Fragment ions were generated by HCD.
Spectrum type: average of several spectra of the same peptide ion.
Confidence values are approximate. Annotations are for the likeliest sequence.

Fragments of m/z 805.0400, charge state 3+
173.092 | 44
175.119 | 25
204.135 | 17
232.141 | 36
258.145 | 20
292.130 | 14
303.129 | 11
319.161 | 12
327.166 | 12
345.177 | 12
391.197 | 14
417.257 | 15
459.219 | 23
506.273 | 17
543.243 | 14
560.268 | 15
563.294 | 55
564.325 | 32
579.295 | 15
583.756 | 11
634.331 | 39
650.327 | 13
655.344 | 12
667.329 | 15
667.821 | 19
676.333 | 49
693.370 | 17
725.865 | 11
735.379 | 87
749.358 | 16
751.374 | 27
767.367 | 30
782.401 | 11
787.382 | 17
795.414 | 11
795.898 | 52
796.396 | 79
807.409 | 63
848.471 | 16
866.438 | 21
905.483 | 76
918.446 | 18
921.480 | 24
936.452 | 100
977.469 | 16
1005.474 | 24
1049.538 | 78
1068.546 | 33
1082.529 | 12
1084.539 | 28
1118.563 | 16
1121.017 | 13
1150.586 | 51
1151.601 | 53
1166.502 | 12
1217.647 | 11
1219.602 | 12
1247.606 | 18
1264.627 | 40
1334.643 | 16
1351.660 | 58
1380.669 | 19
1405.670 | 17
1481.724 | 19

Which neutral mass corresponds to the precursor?
Mass (neutral) 2412.098 Da, computed as (m/z − 1.00728) × 3.

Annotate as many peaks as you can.
y1 +R at 175.119; y4 +PAY at 506.273; y5 +G at 563.294; y6 +A at 634.331; y7 +T at 735.379; y8 +I at 848.471; y9 +G at 905.483; y10 +Y[+15.9949] at 1084.539; y11 +Y at 1247.606; y15++ at 866.438; y17++ +DY at 1005.474; y20++ +SSG at 1121.017; b2 +TA at 173.092; b11 at 1166.502; b11++ at 583.756; int ASSG at 303.129; int TAGP at 327.166

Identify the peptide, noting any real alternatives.
TASSGDYNKNQYY[+15.9949]GITAGPAYR (prob. 0.99)

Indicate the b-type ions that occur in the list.
b2 and b11.

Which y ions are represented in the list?
y1, y4, y5, y6, y7, y8, y9, y10, y11, y15, y17 and y20.

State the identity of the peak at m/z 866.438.
The peak at m/z 866.438 comes from y15++, that is, the last 15 residues (NKNQYYGITAGPAYR), charge 2+.